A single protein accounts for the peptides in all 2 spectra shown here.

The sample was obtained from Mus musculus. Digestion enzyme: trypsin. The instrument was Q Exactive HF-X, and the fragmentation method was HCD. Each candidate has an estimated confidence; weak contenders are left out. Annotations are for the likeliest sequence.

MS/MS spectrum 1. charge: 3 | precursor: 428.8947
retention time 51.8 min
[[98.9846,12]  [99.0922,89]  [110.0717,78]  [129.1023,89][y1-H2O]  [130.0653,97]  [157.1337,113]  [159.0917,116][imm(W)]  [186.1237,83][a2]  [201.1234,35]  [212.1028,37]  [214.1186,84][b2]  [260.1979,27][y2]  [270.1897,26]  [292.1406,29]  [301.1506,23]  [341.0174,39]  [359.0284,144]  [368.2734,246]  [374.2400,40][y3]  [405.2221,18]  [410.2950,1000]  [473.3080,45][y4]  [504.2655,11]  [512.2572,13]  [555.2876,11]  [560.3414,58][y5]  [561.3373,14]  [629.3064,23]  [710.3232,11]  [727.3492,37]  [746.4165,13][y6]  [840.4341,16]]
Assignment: NVNPNWSVNIK
Conf.: 99%

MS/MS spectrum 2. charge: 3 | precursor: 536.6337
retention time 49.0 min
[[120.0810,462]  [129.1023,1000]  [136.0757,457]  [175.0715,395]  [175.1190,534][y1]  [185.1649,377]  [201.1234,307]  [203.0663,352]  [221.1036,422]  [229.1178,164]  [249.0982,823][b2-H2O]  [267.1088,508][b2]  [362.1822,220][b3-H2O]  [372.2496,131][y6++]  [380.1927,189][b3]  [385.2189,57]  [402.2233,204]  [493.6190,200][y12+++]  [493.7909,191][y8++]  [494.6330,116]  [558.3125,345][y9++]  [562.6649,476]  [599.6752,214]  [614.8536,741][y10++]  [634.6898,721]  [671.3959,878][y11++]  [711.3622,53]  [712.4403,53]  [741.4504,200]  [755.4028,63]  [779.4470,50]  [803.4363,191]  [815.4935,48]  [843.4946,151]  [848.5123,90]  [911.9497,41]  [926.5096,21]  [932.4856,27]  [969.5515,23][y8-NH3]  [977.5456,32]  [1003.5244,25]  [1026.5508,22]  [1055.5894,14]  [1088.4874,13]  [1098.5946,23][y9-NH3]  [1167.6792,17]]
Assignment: EHLIENEVSILRR
Conf.: 99%

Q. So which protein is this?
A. Serine/threonine-protein kinase DCLK2 (Dclk2, Q6PGN3).

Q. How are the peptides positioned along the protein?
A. NVNPNWSVNIK (160-170), EHLIENEVSILRR (433-445).

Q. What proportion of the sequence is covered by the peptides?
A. Together they cover 24 out of 756 residues (3%).